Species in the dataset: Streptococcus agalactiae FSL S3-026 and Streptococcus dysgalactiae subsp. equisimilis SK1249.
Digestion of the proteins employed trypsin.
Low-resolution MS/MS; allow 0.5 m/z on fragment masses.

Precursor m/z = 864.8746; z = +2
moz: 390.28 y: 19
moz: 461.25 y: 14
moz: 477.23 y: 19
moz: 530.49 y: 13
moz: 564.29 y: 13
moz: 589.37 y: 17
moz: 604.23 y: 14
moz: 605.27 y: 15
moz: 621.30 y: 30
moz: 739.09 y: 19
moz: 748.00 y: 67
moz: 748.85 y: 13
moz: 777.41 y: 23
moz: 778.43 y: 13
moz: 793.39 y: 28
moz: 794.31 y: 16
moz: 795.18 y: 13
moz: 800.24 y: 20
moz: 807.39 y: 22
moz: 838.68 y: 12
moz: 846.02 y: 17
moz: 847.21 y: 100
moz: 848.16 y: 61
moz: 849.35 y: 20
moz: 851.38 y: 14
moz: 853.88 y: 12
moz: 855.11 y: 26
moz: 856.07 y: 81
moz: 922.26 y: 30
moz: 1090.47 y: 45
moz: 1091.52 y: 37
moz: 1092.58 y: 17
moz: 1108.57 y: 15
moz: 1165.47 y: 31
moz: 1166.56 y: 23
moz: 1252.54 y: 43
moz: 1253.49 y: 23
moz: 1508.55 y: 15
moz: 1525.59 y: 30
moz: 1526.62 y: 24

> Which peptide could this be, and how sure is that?
SFNQSGWEGM[Oxidation]QAWGK
Match confidence: 99%
Could also be: none

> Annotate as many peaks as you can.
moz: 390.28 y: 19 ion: y3
moz: 461.25 y: 14 ion: y4
moz: 477.23 y: 19 ion: b4
moz: 530.49 y: 13 ion: none
moz: 564.29 y: 13 ion: b5
moz: 589.37 y: 17 ion: y5
moz: 604.23 y: 14 ion: b6-NH3
moz: 605.27 y: 15 ion: none
moz: 621.30 y: 30 ion: b6
moz: 739.09 y: 19 ion: none
moz: 748.00 y: 67 ion: y13++
moz: 748.85 y: 13 ion: none
moz: 777.41 y: 23 ion: none
moz: 778.43 y: 13 ion: none
moz: 793.39 y: 28 ion: y7
moz: 794.31 y: 16 ion: y7 M+1
moz: 795.18 y: 13 ion: none
moz: 800.24 y: 20 ion: none
moz: 807.39 y: 22 ion: b7
moz: 838.68 y: 12 ion: none
moz: 846.02 y: 17 ion: none
moz: 847.21 y: 100 ion: none
moz: 848.16 y: 61 ion: none
moz: 849.35 y: 20 ion: none
moz: 851.38 y: 14 ion: none
moz: 853.88 y: 12 ion: none
moz: 855.11 y: 26 ion: none
moz: 856.07 y: 81 ion: prec-H2O++
moz: 922.26 y: 30 ion: none
moz: 1090.47 y: 45 ion: none
moz: 1091.52 y: 37 ion: none
moz: 1092.58 y: 17 ion: none
moz: 1108.57 y: 15 ion: y9
moz: 1165.47 y: 31 ion: y10
moz: 1166.56 y: 23 ion: y10 M+1
moz: 1252.54 y: 43 ion: y11
moz: 1253.49 y: 23 ion: y11 M+1
moz: 1508.55 y: 15 ion: b13-NH3
moz: 1525.59 y: 30 ion: b13
moz: 1526.62 y: 24 ion: b13 M+1